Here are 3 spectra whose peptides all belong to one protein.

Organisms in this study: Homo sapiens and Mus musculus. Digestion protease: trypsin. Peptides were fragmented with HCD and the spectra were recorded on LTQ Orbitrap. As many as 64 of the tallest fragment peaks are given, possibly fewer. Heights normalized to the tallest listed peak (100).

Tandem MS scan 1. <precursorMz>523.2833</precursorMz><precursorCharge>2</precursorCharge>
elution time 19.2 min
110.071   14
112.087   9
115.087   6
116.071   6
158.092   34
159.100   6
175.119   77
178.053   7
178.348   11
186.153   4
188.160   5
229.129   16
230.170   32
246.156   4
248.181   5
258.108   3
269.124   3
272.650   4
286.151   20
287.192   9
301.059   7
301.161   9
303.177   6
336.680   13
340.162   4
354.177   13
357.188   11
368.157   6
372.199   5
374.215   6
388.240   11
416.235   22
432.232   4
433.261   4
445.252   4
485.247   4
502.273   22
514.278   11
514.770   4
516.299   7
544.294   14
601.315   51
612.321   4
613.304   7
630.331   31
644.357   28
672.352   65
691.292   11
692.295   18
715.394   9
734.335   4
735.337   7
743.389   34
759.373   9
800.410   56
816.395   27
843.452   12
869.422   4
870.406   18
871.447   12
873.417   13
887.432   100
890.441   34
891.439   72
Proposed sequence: (tmt)-GEQGAAGAR
Probability: 0.99
Could also be: none
Fragment annotation:
ion	m/z
imm(R-NH3)	112.087
y1-NH3	158.092
y1	175.119
y2-NH3	229.129
intact tag	230.170
y2	246.156
EQ internal	258.108
y3-NH3	286.151
b1	287.192
y3	303.177
y4-NH3	357.188
y4	374.215
a2	388.240
b2	416.235
y5	445.252
y6-NH3	485.247
y6	502.273
p-H2O++	514.278
p-NH3++	514.770
a3	516.299
b3	544.294
b4	601.315
y7-NH3	613.304
y7	630.331
a5	644.357
b5	672.352
a6	715.394
b6	743.389
y8	759.373
b7	800.410
a8	843.452
b8	871.447

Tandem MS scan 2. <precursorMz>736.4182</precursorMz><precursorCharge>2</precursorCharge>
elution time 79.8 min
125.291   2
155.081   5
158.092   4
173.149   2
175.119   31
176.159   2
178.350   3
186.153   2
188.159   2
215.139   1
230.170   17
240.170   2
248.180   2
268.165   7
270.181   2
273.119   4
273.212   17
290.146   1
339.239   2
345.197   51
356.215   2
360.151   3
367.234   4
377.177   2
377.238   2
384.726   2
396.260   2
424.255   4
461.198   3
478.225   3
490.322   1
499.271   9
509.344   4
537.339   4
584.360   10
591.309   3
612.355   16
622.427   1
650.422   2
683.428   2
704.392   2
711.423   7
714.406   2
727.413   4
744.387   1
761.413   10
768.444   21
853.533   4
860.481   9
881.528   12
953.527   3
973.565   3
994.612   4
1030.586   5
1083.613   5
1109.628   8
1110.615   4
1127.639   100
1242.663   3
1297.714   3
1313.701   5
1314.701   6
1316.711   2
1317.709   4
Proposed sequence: (tmt)-DPGIVGLLTSDR
Probability: 0.99
Could also be: none
Fragment annotation:
ion	m/z
PG internal	155.081
y1-NH3	158.092
y1	175.119
LT internal	215.139
intact tag	230.170
PGI internal	268.165
GIV internal	270.181
y2-NH3	273.119
y2	290.146
b1	345.197
y3-NH3	360.151
PGIV internal	367.234
y3	377.177
PGIVG internal	424.255
y4-NH3	461.198
y4	478.225
b3	499.271
PGIVGL internal	537.339
a4	584.360
y5	591.309
b4	612.355
a5	683.428
y6	704.392
b5	711.423
p-H2O++	727.413
y7-NH3	744.387
y7	761.413
b6	768.444
a7	853.533
y8	860.481
b7	881.528
y9	973.565
b8	994.612
y10	1030.586
y11-H2O	1109.628
y11-NH3	1110.615
y11	1127.639
b11	1297.714

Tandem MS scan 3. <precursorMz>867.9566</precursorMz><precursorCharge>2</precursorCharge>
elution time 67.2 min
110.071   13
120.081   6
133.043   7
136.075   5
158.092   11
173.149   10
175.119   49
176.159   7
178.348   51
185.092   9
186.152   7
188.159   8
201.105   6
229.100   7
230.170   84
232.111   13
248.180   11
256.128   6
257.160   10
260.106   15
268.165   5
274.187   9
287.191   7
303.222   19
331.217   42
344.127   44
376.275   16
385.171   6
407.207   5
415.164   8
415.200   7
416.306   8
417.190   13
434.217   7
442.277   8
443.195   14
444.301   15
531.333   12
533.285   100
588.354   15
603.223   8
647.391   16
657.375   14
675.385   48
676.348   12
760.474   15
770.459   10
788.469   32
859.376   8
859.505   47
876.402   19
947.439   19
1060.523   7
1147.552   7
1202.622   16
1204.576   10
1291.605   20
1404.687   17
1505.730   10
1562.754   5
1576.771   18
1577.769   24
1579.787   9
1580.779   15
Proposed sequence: (tmt)-TLSGSIAPMDVC(cam)VR
Probability: 0.99
Could also be: none
Fragment annotation:
ion	m/z
imm(C(cam))	133.043
y1-NH3	158.092
y1	175.119
PM-CO internal	201.105
PM internal	229.100
intact tag	230.170
VC(cam)-CO internal	232.111
y2-NH3	257.160
VC(cam) internal	260.106
y2	274.187
a1	303.222
b1	331.217
PMD internal	344.127
APMD internal	415.164
a2	416.306
y3-NH3	417.190
y3	434.217
PMDV internal	443.195
b2	444.301
b3	531.333
y4	533.285
b4	588.354
PMDVC(cam) internal	603.223
a5	647.391
b5-H2O	657.375
b5	675.385
a6	760.474
b6-H2O	770.459
b6	788.469
y7-NH3	859.376
b7	859.505
y7	876.402
y8	947.439
y9	1060.523
y10	1147.552
b10	1202.622
y11	1204.576
y12	1291.605
y13	1404.687

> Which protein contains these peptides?
N-acetylglucosamine-6-phosphate deacetylase (AMDHD2, Q9Y303, Homo sapiens).

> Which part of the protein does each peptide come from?
GEQGAAGAR (3-11), DPGIVGLLTSDR (244-255), TLSGSIAPMDVCVR (327-340).

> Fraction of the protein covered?
The protein has 409 residues and they cover 35 of them (9%).